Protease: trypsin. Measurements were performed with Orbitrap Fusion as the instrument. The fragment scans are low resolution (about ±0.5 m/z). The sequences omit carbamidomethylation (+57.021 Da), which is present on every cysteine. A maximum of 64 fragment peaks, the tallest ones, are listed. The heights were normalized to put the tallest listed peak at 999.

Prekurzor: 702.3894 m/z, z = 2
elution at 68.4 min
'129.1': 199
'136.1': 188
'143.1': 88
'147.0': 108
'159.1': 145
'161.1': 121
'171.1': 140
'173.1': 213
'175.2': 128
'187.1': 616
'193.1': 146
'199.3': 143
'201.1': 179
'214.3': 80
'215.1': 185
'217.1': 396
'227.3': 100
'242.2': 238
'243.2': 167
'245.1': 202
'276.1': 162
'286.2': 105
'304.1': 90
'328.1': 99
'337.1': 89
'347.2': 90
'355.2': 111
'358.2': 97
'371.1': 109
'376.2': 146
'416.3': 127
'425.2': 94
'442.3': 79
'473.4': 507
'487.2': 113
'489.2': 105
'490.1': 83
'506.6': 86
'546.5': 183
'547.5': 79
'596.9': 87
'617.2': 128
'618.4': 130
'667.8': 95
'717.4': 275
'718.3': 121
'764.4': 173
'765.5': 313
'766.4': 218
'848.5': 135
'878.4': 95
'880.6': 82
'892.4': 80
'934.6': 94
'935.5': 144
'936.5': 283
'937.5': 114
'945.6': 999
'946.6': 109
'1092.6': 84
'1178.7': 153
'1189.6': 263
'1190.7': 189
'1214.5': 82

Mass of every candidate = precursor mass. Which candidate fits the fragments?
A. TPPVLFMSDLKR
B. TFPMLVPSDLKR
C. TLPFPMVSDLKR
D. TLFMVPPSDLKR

Answer: C
Counting the matched b and y ions gives 4 for A, 4 for B, 12 for C and 6 for D.

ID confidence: 99%
Peak identities: {"y1": 175.2, "a2": 187.1, "b2": 215.1, "y2-NH3": 286.2, "y3": 416.3, "b4-NH3": 442.3, "y8++": 473.4, "y5": 618.4, "y6": 717.4, "y6 M+1": 718.3, "y7": 848.5, "y8": 945.6, "y8 M+1": 946.6, "y9": 1092.6, "y10": 1189.6, "y10 M+1": 1190.7}